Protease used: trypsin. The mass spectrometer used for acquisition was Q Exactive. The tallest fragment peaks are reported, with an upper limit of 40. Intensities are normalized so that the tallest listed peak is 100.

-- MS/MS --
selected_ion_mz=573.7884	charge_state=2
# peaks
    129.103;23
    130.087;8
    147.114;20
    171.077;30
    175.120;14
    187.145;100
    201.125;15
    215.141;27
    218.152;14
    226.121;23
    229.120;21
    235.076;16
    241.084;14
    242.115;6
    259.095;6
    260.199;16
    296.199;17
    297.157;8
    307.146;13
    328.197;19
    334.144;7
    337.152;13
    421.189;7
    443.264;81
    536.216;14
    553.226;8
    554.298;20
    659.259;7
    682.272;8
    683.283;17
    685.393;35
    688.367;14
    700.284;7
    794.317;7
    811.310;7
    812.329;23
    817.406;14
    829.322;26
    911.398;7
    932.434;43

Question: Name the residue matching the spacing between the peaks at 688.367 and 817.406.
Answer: For a gap of 129.039, the match is glutamate (E), with residue mass 129.043.

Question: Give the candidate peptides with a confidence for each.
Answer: TLDEGDQGALK
ID confidence: 0.99

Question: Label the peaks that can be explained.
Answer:
mz,ion
129.103,y1-H2O
130.087,y1-NH3
147.114,y1
187.145,a2
215.141,b2
260.199,y2
688.367,y7
817.406,y8
932.434,y9